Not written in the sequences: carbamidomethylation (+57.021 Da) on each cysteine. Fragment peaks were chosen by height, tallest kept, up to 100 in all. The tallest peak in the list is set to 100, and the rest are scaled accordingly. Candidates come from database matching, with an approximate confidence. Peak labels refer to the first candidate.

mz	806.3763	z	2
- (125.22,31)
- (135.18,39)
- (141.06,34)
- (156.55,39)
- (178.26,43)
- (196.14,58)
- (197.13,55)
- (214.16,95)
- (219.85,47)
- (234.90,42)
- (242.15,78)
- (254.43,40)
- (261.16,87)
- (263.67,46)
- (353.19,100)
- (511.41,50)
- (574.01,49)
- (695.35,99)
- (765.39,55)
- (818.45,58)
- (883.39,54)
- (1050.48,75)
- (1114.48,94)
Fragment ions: 261.16 y3; 695.35 y7; 883.39 y9; 1114.48 y12; 242.15 b2; 353.19 b3-17; 214.16 a2
Possible peptides: {"QLQQGSSGMSSLM(+15.99)GGK": 0.80, "QLQQGSSGM(+15.99)SSLMGGK": 0.05}
Same sequence; the site is what is uncertain.
Protein: Signal recognition particle 54 kDa protein (LOC113506701, A0A7E5WWW4) | Taxon: Trichoplusia ni | Precursor neutral mass: 1610.738 Da

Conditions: Species listed for the study: Spodoptera frugiperda and Trichoplusia ni. Recorded for this sample: strain: High Five; material: cells; extract: tryptic peptides, high pH reversed-phase prefractionated; method: MaxQuant Andromeda peak list, HCD FTMS. Cleaved with trypsin. Note that fragments of known charge are reported as if singly charged.